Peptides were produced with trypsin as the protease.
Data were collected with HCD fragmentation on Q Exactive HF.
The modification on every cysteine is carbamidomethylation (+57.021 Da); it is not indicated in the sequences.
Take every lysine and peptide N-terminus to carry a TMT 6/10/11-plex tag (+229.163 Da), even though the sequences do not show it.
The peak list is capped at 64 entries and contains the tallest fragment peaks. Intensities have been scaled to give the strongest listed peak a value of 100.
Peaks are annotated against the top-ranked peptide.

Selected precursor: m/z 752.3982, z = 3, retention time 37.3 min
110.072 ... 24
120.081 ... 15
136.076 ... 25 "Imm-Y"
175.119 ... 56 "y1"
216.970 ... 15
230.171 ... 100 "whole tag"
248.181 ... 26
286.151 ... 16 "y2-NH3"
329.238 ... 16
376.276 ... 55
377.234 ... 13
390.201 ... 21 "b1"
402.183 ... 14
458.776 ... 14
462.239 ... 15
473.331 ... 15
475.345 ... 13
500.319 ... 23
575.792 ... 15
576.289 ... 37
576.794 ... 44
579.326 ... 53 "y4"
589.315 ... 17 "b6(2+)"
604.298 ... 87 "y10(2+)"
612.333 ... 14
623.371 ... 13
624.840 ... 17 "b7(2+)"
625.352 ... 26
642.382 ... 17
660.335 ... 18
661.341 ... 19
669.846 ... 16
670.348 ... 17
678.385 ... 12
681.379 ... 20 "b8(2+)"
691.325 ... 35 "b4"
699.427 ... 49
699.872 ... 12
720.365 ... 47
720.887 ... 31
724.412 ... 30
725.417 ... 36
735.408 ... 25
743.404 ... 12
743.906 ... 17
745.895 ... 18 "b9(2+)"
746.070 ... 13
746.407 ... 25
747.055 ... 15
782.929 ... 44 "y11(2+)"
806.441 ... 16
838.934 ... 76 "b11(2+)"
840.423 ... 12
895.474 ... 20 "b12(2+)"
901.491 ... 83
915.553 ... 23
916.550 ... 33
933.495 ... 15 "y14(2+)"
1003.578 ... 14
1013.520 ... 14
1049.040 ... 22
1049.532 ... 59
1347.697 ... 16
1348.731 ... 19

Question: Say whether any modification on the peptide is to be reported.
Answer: Negative.

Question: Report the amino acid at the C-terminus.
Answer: R (arginine).

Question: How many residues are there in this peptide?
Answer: 15 residues long.

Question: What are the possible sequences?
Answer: CVSDKEALEADLYQR (99%)

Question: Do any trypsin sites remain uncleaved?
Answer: Missed sites: 1, after K5.

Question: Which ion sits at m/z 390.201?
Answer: Peak at m/z 390.201, assigned b1: the first residue (C), charge 1+.

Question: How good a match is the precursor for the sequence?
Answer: Theoretical m/z 752.3963; mass error +2.6 ppm.

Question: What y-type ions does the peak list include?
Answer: y1, y4, y10, y11 and y14.